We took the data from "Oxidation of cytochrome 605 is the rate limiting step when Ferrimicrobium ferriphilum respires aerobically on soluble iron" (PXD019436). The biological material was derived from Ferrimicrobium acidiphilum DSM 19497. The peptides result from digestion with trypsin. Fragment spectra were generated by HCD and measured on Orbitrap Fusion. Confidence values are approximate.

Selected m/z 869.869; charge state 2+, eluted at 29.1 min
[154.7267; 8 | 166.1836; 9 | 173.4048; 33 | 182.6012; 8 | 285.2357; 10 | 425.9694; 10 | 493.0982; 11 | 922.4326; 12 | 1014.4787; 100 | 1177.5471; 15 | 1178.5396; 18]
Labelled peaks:
1014.4787	y9
1177.5471	y10 +Y
Candidate sequences: {"ESETDYPEWANNGAR": 0.60, "other": 0.40}
Neutral mass: 1737.723 Da